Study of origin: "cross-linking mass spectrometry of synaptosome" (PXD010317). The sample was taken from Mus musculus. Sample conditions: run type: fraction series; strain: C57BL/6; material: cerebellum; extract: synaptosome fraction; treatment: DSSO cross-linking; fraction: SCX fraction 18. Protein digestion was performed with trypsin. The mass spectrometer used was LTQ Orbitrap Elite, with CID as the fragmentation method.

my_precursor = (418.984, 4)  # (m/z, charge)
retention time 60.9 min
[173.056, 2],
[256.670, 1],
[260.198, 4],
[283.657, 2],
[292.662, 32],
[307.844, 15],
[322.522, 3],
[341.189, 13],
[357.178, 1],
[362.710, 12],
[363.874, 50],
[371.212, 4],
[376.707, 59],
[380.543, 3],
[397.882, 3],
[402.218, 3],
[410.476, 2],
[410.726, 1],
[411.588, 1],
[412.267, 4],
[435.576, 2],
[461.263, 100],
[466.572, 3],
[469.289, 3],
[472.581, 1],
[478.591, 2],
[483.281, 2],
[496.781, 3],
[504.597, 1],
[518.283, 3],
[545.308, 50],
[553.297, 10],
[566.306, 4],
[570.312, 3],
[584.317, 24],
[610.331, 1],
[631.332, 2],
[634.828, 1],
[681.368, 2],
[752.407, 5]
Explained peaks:
461.263 y8^2
307.844 y8^3
496.781 y9^2 +A
545.308 y10^2 +P
363.874 y10^3
402.218 y11^3 +D
631.332 y12^2 +G
412.267 b4
469.289 b5 +G
584.317 b6 +D
292.662 b6^2
681.368 b7 +P
341.189 b7^2
752.407 b8 +A
376.707 b8^2
566.306 b6-H2O
283.657 b6-H2O^2
173.056 int(GD)
357.178 int(LAGD)
Match: ARLAGDPAPVVNDIHK (prob. 90%)
Molecular formula: C73H121N23O22 | Calculated mass: 1671.9057 Da | Matched intensity: 85% | Bonds covered: 5 of 15 | Stretches of unproven order: A1-A4, P9-K16